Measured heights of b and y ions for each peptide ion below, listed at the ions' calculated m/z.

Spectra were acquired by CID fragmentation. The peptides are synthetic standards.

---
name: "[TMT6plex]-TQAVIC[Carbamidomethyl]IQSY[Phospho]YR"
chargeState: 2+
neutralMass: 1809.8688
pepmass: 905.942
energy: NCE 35
data:
  331.218: 120  # b1
  338.182: 70  # y2
  459.276: 380  # b2
  530.314: 560  # b3
  535.212: 10  # y7(2+)
  581.212: 90  # y3
  591.754: 40  # y8(2+)
  629.382: 1000  # b4
  668.244: 330  # y4
  676.807: 110  # y10(2+)
  740.836: 70  # y11(2+)
  742.466: 750  # b5
  796.303: 80  # y5
  909.387: 50  # y6
  1015.581: 390  # b7
  1069.417: 450  # y7
  1143.639: 290  # b8
  1182.501: 720  # y8
  1230.671: 80  # b9
  1281.570: 310  # y9
  1352.607: 300  # y10
  1636.764: 170  # b11

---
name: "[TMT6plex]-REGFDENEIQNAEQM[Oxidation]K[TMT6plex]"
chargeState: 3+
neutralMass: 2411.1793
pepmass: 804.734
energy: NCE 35
data:
  286.671: 16  # b3(2+)
  326.189: 16  # y3(2+)
  360.206: 16  # b4(2+)
  376.276: 145  # y1
  386.271: 32  # b1
  417.719: 1000  # b5(2+)
  426.228: 32  # y5(2+)
  482.240: 145  # b6(2+)
  483.250: 32  # y6(2+)
  515.314: 48  # b2
  523.311: 113  # y2
  539.262: 81  # b7(2+)
  572.335: 16  # b3
  603.821: 677  # y8(2+)
  651.370: 371  # y3
  660.325: 452  # b9(2+)
  719.404: 16  # b4
  724.354: 677  # b10(2+)
  725.364: 48  # y10(2+)
  780.412: 274  # y4
  781.376: 677  # b11(2+)
  789.885: 65  # y11(2+)
  816.894: 403  # b12(2+)
  834.431: 161  # b5
  851.449: 177  # y5
  881.416: 855  # b13(2+)
  945.445: 258  # b14(2+)
  949.444: 32  # y14(2+)
  963.473: 65  # b6
  965.492: 242  # y6
  1018.963: 81  # b15(2+)
  1077.516: 48  # b7
  1093.551: 113  # y7
  1206.635: 161  # y8
  1319.643: 97  # b9
  1447.702: 81  # b10
  1449.720: 48  # y10
  1561.744: 65  # b11
  1578.763: 177  # y11
  1632.781: 32  # b12
  1761.824: 32  # b13

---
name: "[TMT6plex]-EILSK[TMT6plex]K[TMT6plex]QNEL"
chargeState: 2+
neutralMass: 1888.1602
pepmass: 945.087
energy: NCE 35
data:
  359.213: 100  # b1
  472.297: 100  # b2
  503.246: 20  # y4
  515.339: 20  # b5(2+)
  585.381: 120  # b3
  609.385: 10  # y6(2+)
  652.901: 70  # y7(2+)
  672.413: 90  # b4
  693.968: 150  # b6(2+)
  709.443: 70  # y8(2+)
  757.997: 180  # b7(2+)
  765.985: 280  # y9(2+)
  815.019: 430  # b8(2+)
  860.504: 140  # y5
  879.540: 1000  # b9(2+)
  1029.671: 80  # b5
  1217.762: 70  # y6
  1304.794: 170  # y7
  1386.929: 20  # b6
  1417.878: 100  # y8
  1530.962: 60  # y9

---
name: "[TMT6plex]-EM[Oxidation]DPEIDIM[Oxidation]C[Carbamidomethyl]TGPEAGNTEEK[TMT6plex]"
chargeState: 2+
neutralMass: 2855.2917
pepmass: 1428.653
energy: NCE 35
data:
  505.318: 90  # y2
  506.248: 45  # b2
  621.275: 1000  # b3
  634.361: 56  # y3
  735.409: 90  # y4
  847.370: 157  # b5
  849.452: 79  # y5
  906.473: 292  # y6
  960.455: 146  # b6
  977.510: 405  # y7
  1075.482: 663  # b7
  1106.553: 22  # y8
  1118.519: 56  # y18(2+)
  1188.566: 191  # b8
  1203.605: 337  # y9
  1260.627: 461  # y10
  1335.601: 124  # b9
  1361.675: 202  # y11
  1495.632: 22  # b10
  1521.705: 180  # y12
  1596.679: 90  # b11
  1653.701: 56  # b12
  1668.741: 180  # y13
  1781.825: 449  # y14
  1879.796: 112  # b14
  1896.852: 191  # y15
  1950.833: 79  # b15

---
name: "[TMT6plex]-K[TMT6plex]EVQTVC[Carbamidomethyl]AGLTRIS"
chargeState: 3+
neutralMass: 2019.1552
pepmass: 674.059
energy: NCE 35
data:
  294.218: 87  # b1(2+)
  358.739: 761  # b2(2+)
  375.235: 22  # y3
  408.273: 391  # b3(2+)
  472.302: 522  # b4(2+)
  476.283: 109  # y4
  522.826: 1000  # b5(2+)
  539.290: 43  # y10(2+)
  572.361: 826  # b6(2+)
  587.428: 130  # b1
  589.367: 109  # y5
  603.319: 65  # y11(2+)
  646.388: 609  # y6
  652.853: 826  # y12(2+)
  687.894: 152  # b8(2+)
  716.471: 739  # b2
  717.425: 500  # y7
  772.947: 370  # b10(2+)
  815.539: 130  # b3
  823.471: 152  # b11(2+)
  877.456: 848  # y8
  901.522: 87  # b12(2+)
  943.598: 87  # b4
  976.524: 217  # y9
  1044.645: 43  # b5
  1077.572: 261  # y10
  1143.714: 65  # b6
  1205.631: 152  # y11
  1304.699: 65  # y12
  1433.742: 43  # y13

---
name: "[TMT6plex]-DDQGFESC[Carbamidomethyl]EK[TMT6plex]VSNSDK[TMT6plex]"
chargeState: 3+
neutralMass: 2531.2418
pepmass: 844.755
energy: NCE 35
data:
  345.197: 110  # b1
  376.276: 380  # y1
  460.224: 400  # b2
  491.303: 30  # y2
  578.335: 60  # y3
  588.283: 60  # b3
  618.372: 190  # y7(2+)
  645.304: 50  # b4
  682.893: 30  # y8(2+)
  692.378: 60  # y4
  762.908: 50  # y9(2+)
  779.410: 260  # y5
  792.373: 120  # b5
  806.424: 330  # y10(2+)
  827.893: 230  # b10(2+)
  870.946: 60  # y11(2+)
  877.427: 150  # b11(2+)
  878.478: 220  # y6
  920.943: 50  # b12(2+)
  921.415: 220  # b6
  944.480: 50  # y12(2+)
  972.990: 140  # y13(2+)
  977.964: 120  # b13(2+)
  1008.447: 40  # b7
  1021.480: 50  # b14(2+)
  1037.020: 330  # y14(2+)
  1078.994: 1000  # b15(2+)
  1094.533: 210  # y15(2+)
  1168.478: 20  # b8
  1235.736: 20  # y7
  1297.520: 100  # b9

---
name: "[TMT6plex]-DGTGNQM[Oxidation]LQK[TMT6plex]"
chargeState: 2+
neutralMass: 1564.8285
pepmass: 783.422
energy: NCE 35
data:
  345.197: 1000  # b1
  376.276: 260  # y1
  402.219: 40  # b2
  503.266: 100  # b3
  504.334: 190  # y2
  560.288: 60  # b4
  611.327: 10  # y9(2+)
  617.418: 160  # y3
  674.331: 160  # b5
  764.454: 60  # y4
  802.389: 140  # b6
  892.512: 40  # y5
  949.425: 60  # b7
  1006.555: 40  # y6
  1062.509: 80  # b8
  1063.577: 100  # y7
  1164.624: 20  # y8
  1190.567: 160  # b9
  1221.646: 670  # y9

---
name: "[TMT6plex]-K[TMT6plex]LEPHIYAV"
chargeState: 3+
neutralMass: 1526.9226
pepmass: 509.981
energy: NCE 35
data:
  352.187: 30  # y3
  415.281: 150  # b3(2+)
  463.807: 20  # b4(2+)
  465.271: 20  # y4
  471.258: 1000  # y8(2+)
  532.337: 380  # b5(2+)
  588.879: 360  # b6(2+)
  670.411: 80  # b7(2+)
  699.382: 30  # y6
  700.512: 20  # b2
  705.929: 40  # b8(2+)

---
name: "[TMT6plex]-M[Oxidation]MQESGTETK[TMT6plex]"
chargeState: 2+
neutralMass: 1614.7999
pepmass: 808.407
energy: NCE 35
data:
  477.323: 500  # y2
  764.435: 1000  # y5
  765.347: 500  # b4
  851.467: 1000  # y6

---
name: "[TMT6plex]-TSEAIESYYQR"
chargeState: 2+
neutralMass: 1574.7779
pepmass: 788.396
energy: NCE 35
data:
  303.178: 45  # y2
  331.218: 136  # b1
  418.250: 91  # b2
  466.241: 45  # y3
  515.254: 182  # y8(2+)
  547.292: 500  # b3
  579.775: 91  # y9(2+)
  618.330: 500  # b4
  623.291: 91  # y10(2+)
  629.304: 136  # y4
  716.336: 1000  # y5
  731.414: 591  # b5
  845.379: 227  # y6
  860.456: 955  # b6
  947.488: 318  # b7
  958.463: 182  # y7
  1029.500: 500  # y8
  1110.552: 136  # b8
  1158.543: 136  # y9
  1245.575: 318  # y10
  1401.674: 91  # b10

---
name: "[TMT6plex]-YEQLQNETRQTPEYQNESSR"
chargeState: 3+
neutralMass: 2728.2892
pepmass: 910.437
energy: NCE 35
data:
  349.183: 165  # y3
  393.234: 134  # b1
  478.226: 31  # y4
  522.276: 320  # b2
  555.247: 52  # y9(2+)
  592.269: 93  # y5
  605.770: 21  # y10(2+)
  650.335: 392  # b3
  669.800: 31  # y11(2+)
  696.359: 299  # b9(2+)
  720.327: 72  # y6
  747.850: 62  # y12(2+)
  760.389: 206  # b10(2+)
  763.419: 309  # b4
  798.374: 1000  # y13(2+)
  810.913: 423  # b11(2+)
  859.439: 52  # b12(2+)
  862.895: 41  # y14(2+)
  883.390: 598  # y7
  891.477: 361  # b5
  919.917: 31  # y15(2+)
  923.960: 516  # b13(2+)
  983.946: 93  # y16(2+)
  1005.520: 433  # b6
  1012.433: 62  # y8
  1040.488: 186  # y17(2+)
  1069.521: 258  # b15(2+)
  1104.517: 402  # y18(2+)
  1109.486: 825  # y9
  1126.543: 247  # b16(2+)
  1134.563: 649  # b7
  1169.039: 443  # y19(2+)
  1191.064: 495  # b17(2+)
  1210.533: 206  # y10
  1234.580: 103  # b18(2+)
  1235.611: 113  # b8
  1278.096: 289  # b19(2+)
  1338.592: 134  # y11
  1391.712: 21  # b9
  1519.770: 21  # b10
  1595.741: 10  # y13
  1620.818: 52  # b11

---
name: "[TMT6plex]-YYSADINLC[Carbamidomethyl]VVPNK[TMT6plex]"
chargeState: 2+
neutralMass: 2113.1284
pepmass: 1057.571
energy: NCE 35
data:
  376.276: 160  # y1
  393.234: 50  # b1
  490.319: 40  # y2
  529.815: 10  # y7(2+)
  556.297: 80  # b2
  586.837: 30  # y8(2+)
  587.371: 1000  # y3
  643.329: 60  # b3
  686.440: 240  # y4
  714.366: 90  # b4
  785.508: 60  # y5
  829.393: 580  # b5
  942.477: 190  # b6
  945.539: 160  # y6
  1169.604: 180  # b8
  1172.666: 130  # y8
  1285.750: 210  # y9
  1329.635: 110  # b9
  1400.777: 50  # y10
  1428.703: 190  # b10
  1471.814: 30  # y11
  1527.771: 450  # b11
  1558.846: 40  # y12
  1721.909: 40  # y13
  1738.867: 60  # b13